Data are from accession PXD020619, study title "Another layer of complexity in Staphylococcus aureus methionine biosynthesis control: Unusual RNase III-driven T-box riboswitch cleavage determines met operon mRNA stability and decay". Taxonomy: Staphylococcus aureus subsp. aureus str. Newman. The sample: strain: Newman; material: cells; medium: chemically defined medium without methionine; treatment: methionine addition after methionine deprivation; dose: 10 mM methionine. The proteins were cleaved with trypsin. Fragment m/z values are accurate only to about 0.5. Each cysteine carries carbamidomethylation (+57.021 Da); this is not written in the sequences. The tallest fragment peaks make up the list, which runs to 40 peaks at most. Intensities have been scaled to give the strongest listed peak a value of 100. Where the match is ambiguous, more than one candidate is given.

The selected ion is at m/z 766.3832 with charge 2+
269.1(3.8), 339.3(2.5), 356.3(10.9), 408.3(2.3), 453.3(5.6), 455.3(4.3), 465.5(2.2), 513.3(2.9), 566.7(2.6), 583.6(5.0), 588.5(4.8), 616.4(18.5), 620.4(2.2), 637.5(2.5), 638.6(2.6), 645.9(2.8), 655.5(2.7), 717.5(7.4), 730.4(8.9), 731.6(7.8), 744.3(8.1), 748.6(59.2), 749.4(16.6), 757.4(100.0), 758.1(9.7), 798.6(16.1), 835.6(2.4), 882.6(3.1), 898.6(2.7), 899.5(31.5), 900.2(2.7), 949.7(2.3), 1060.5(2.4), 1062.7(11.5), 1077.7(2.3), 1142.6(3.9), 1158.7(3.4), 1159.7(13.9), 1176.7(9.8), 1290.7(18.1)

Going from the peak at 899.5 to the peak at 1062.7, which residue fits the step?
The spacing of 163.2 matches tyrosine (Y), whose residue mass is 163.1.

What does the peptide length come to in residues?
13 residues.

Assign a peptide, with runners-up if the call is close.
QINNYTSQQVSNK(+8) (confidence 0.99)

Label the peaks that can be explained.
y2+ at 269.1; y4+ at 455.3; y5+ at 583.6; y7+ at 798.6; y8+ at 899.5; y9+ at 1062.7; y11+ at 1290.7; y11++ at 645.9; b8+ at 949.7; b9+ at 1077.7; y8-NH3+ at 882.6; b4-NH3+ at 453.3; b5-NH3+ at 616.4; b6-NH3+ at 717.5; b9-NH3+ at 1060.5; y3+ or b3+ at 356.3; b10-NH3+ or y10-NH3+ at 1159.7; y10+ or b10+ at 1176.7; precursor-H2O++ at 757.4

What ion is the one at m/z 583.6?
The signal at m/z 583.6 is annotated y5+: the last 5 residues (QVSNK), charge 1+.